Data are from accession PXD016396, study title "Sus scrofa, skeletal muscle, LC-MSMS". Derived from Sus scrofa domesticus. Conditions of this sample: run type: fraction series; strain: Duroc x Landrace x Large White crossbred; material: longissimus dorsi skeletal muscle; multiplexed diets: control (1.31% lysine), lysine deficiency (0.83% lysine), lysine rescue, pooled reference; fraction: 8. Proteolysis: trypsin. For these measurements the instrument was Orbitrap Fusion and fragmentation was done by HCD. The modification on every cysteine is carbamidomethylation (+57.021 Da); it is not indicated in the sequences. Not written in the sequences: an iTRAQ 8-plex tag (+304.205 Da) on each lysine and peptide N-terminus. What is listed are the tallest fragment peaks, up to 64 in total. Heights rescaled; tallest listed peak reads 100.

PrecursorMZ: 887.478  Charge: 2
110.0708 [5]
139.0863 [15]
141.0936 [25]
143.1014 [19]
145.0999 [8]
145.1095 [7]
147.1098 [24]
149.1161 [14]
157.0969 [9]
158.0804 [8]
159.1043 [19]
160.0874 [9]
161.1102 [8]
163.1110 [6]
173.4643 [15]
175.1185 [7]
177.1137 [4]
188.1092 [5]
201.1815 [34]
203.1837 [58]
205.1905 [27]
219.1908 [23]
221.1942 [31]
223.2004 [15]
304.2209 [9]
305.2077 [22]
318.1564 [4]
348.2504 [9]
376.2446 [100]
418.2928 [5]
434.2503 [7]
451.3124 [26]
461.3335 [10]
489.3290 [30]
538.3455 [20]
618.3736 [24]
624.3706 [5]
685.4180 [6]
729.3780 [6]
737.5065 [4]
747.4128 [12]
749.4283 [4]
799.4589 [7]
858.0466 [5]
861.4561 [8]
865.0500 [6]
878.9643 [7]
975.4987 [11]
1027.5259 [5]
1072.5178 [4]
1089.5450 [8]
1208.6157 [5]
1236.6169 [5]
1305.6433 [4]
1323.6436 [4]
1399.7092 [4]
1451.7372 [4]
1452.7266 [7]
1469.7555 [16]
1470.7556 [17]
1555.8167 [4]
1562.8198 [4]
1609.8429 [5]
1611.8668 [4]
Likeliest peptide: AIEENNNFSK
Match confidence: low, 50%
Alternative assignments: ALEENNNFSK, low, 50%
Measured neutral mass: 1772.941 Da
Peak identities (first sequence):
a1 348.2504
b1 376.2446
y1 451.3124
a2 461.3335
b2 489.3290
y2 538.3455
b3 618.3736
y3 685.4180
b4 747.4128
y4 799.4589
b5 861.4561
precursor-NH3(2+) 878.9643
b6 975.4987
y6 1027.5259
b7-NH3 1072.5178
b7 1089.5450
a8 1208.6157
b8 1236.6169
b9-H2O 1305.6433
b9 1323.6436